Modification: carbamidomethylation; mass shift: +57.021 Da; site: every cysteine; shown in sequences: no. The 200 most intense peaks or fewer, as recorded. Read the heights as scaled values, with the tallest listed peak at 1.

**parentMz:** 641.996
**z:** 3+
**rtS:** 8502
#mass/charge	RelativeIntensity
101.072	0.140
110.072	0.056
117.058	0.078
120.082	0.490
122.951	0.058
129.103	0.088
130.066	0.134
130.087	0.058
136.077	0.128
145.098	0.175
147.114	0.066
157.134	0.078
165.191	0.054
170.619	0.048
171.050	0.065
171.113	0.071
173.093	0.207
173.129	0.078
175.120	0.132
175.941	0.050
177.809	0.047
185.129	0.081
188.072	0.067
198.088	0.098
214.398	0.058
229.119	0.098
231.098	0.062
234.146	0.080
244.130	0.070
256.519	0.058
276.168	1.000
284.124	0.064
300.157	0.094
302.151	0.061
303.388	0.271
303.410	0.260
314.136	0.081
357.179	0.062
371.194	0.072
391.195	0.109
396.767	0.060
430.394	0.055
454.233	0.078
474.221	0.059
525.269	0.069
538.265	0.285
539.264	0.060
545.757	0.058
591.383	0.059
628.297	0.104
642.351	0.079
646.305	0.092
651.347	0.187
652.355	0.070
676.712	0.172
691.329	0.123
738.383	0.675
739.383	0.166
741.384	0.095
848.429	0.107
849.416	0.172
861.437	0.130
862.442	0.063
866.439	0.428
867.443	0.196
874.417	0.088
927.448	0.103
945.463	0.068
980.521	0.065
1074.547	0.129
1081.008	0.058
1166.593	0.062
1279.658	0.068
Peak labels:
- 175.12: y1 +R
- 276.17: y2 +T
- 391.20: y3 +D
- 538.27: y4 +F
- 651.35: y5 +I
- 738.38: y6 +S
- 866.44: y7 +Q
- 173.09: b2 +TA
- 646.31: b7
- 874.42: b9 +LD
- 945.46: b10 +A
- 848.43: y7-H2O
- 849.42: y7-NH3
- 628.30: b7-H2O
- 741.38: b8-H2O
- 927.45: b10-H2O
- 145.10: a2
- 157.13: int AL-CO
- 185.13: int AL
- 229.12: int LD
- 231.10: int TE
- 244.13: int TAA
- 300.16: int ALD
- 371.19: int AALD
- 101.07: imm Q
- 120.08: imm F
- 539.26: y4 iso1
- 652.36: y5 iso1
- 739.38: y6 iso1
- 867.44: y7 iso1
Candidate peptides:
* TATETAALDALQSIFDTR | 98%
PTMs: none
Calculated mass: 1922.9585 Da
Intensity explained: 61%
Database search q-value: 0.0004
Protein: Large ribosomal subunit protein mL44 (mRpL44, Q7K141)
Taxon: Drosophila melanogaster
Residues whose order the peaks leave open: T1-A2, T3-A7, L8-D9

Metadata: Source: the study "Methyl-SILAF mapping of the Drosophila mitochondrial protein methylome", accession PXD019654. The origin of the sample is Drosophila melanogaster. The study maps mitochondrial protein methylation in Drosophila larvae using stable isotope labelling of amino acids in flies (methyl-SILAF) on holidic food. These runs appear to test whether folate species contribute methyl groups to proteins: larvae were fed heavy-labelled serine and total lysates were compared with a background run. Digest: trypsin. Fragmentation type: HCD.